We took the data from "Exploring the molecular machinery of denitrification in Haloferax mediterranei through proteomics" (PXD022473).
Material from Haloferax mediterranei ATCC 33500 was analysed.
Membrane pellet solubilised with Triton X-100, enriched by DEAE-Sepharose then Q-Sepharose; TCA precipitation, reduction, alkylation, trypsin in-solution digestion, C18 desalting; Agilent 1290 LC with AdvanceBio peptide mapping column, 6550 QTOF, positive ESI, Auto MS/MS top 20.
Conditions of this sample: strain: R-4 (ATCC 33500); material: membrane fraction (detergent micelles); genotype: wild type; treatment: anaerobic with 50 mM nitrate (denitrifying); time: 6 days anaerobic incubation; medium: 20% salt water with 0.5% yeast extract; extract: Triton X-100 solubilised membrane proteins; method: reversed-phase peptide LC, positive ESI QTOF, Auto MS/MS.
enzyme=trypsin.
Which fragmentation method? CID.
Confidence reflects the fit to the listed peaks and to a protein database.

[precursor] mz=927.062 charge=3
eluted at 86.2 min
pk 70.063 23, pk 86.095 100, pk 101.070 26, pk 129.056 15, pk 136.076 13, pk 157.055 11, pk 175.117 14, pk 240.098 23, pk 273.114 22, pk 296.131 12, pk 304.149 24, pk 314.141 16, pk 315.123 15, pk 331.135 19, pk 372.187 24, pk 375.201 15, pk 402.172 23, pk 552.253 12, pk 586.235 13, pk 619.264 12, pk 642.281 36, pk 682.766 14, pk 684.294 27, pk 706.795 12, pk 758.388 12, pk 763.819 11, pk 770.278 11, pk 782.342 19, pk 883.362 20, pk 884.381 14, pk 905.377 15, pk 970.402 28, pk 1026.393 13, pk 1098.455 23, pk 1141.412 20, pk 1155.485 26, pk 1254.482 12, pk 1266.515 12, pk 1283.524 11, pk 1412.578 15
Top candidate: SGWANSEYMDLIEQGQSTYDEAER
Confidence: 0.99
Cleavages seen: 15 of 23; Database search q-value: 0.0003; From protein: ABC transporter substrate-binding protein (oppA, I3R270); Location: 497-520; Residues whose order the peaks leave open: S1-W3, N5-M9, D20-E21, A22-E23
Peaks accounted for:
86.095: imm L/I
101.070: imm Q
136.076: imm Y
175.117: y1
314.141: int QGQ
331.135: b3
375.201: y3
402.172: b4
586.235: b6-NH3
619.264: y5
642.281: y11++
706.795: y12++
782.342: y6
883.362: y7
970.402: y8
1026.393: b9
1098.455: y9
1141.412: b10
1155.485: y10
1254.482: b11
1266.515: y11-NH3
1283.524: y11
1412.578: y12